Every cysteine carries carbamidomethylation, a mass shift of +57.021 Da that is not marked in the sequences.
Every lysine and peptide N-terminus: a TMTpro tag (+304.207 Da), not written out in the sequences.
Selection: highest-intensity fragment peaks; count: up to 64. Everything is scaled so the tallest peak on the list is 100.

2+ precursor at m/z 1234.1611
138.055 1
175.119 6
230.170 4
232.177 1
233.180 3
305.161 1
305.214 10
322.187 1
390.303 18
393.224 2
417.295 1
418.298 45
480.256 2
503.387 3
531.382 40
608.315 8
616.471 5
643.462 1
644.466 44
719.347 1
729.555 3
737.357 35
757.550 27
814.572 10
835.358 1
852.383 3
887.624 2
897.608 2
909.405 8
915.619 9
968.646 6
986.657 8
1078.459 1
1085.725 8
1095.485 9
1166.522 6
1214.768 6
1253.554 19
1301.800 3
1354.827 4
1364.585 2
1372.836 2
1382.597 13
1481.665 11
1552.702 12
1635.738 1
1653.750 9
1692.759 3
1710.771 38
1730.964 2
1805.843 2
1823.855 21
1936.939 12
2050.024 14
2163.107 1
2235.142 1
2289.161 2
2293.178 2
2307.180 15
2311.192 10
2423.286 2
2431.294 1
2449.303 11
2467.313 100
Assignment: ILLLGTAVESAWGDEQSAFR
ID confidence: very strong
PTMs: only the fixed ones | Molecular formula: C105[13C]7H176N26[15N]2O34 | Calculated monoisotopic mass: 2466.3079 Da | Mass error: -0.1 ppm | Share of listed intensity explained: 91% | Source protein: Gap junction alpha-1 protein (Gja1, P08050) | Protein positions: 34-53 | Neutral mass: 2466.308 Da
Fragment annotation: [(175.119, "y(1) +R"), (322.187, "y(2) +F"), (393.224, "y(3) +A"), (480.256, "y(4) +S"), (608.315, "y(5) +Q"), (737.357, "y(6) +E"), (852.383, "y(7) +D"), (909.405, "y(8) +G"), (1095.485, "y(9) +W"), (1166.522, "y(10) +A"), (1253.554, "y(11) +S"), (1382.597, "y(12) +E"), (1481.665, "y(13) +V"), (1552.702, "y(14) +A"), (1653.750, "y(15) +T"), (1710.771, "y(16) +G"), (1823.855, "y(17) +L"), (1936.939, "y(18) +L"), (2050.024, "y(19) +L"), (418.298, "b(1) +I"), (531.382, "b(2) +L"), (644.466, "b(3) +L"), (757.550, "b(4) +L"), (814.572, "b(5) +G"), (915.619, "b(6) +T"), (986.657, "b(7) +A"), (1085.725, "b(8) +V"), (1214.768, "b(9) +E"), (1301.800, "b(10) +S"), (1372.836, "b(11) +A"), (1730.964, "b(14) +WGD"), (305.161, "y(2)-NH3"), (719.347, "y(6)-H2O"), (835.358, "y(7)-NH3"), (1078.459, "y(9)-NH3"), (1364.585, "y(12)-H2O"), (1635.738, "y(15)-H2O"), (1692.759, "y(16)-H2O"), (1805.843, "y(17)-H2O"), (897.608, "b(6)-H2O"), (968.646, "b(7)-H2O"), (1354.827, "b(11)-H2O"), (390.303, "a(1)"), (503.387, "a(2)"), (616.471, "a(3)"), (729.555, "a(4)"), (887.624, "a(6)"), (2467.313, "parent"), (305.214, "cleaved tag")]

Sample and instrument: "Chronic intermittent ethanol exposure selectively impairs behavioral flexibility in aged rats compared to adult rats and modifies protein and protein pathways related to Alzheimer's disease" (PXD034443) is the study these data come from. This sample is of Rattus norvegicus origin. Recorded for this sample: material: hippocampus; time: aged (70 weeks old at start); tmt mix: ethanol gavage and water gavage rats; fraction: 14. Digestion: trypsin. Instrument of acquisition: Q Exactive HF.